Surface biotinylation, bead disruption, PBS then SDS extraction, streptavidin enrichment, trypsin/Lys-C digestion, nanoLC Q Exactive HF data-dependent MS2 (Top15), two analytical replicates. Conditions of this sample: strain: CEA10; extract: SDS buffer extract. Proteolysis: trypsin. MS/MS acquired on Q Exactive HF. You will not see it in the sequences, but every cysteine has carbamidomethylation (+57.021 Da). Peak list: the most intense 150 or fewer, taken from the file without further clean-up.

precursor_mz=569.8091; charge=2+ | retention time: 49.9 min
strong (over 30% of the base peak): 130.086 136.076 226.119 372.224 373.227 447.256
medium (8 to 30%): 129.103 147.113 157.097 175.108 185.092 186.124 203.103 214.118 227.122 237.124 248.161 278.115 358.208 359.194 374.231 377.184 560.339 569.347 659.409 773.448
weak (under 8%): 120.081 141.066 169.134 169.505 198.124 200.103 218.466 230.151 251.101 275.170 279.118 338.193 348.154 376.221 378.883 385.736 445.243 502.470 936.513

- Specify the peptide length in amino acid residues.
  10 residues in total.

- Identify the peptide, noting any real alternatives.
  TTYNVIAQTK
Estimated confidence: almost certain
Competing matches: none

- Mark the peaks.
  y1-18 at 129.103, y1-17 at 130.086, immonium Y at 136.076, y1 at 147.113, a2 at 175.108, b2-18 at 185.092, NV-28 internal at 186.124, AQ internal at 200.103, b2 at 203.103, NV internal at 214.118, y2-18 at 230.151, y2 at 248.161, YN internal at 278.115, YN internal 13C at 279.118, b3-18 at 348.154, y3-18 at 358.208, y3-17 at 359.194, y3 at 376.221, YNV internal at 377.184, y4 at 447.256, y5 at 560.339, y6 at 659.409, y7 at 773.448, y8 at 936.513

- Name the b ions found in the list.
  b2.

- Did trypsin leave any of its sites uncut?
  Missed cleavages: none.